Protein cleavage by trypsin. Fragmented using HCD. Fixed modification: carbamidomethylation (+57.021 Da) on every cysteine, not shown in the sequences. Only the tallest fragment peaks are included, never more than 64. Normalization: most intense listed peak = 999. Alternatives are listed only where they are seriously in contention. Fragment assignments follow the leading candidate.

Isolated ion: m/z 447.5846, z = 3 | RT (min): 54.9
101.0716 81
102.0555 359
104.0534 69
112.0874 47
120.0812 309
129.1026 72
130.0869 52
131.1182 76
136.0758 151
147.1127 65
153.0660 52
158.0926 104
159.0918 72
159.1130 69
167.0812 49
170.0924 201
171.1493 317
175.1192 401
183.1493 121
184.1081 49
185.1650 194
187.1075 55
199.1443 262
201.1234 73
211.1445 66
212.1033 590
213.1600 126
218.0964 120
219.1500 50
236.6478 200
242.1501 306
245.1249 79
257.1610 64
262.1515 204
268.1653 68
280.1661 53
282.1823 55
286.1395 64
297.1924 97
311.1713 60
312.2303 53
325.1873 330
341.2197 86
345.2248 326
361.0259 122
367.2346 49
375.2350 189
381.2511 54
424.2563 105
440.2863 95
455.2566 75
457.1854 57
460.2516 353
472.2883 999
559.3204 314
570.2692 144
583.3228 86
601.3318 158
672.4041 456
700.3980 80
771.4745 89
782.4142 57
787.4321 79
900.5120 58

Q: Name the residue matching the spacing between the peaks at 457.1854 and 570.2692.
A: The observed gap, 113.0838, agrees with the residue mass of leucine or isoleucine (L/I), 113.0841.

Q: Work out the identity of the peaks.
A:
| m/z | ion |
|---|---|
| 175.1192 | y1 |
| 345.2248 | y3 |
| 460.2516 | y4 |
| 559.3204 | y5 |
| 280.1661 | y5^2 |
| 672.4041 | y6 |
| 771.4745 | y7 |
| 457.1854 | b4 |
| 570.2692 | b5 |
| 158.0926 | y1-17 |
| 257.1610 | y2-17 |
| 218.0964 | a2 |
| 286.1395 | internal-VDA |
| 325.1873 | internal-PNI |
| 424.2563 | internal-PNIV |
| 104.0534 | imm(M) |
| 112.0874 | imm(R-17) |

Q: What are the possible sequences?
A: NMPNIVLVDAVR
Estimated confidence: 99%
Other contenders: none close
Another precursor seems to contribute: VVLQLSVEPLSR (3+), giving b2 199.1443, y2 262.1515, b3 312.2303, y3 375.2350, b4 440.2863, y4 472.2883, y5 601.3318, y6 700.3980, y7 787.4321, y8 900.5120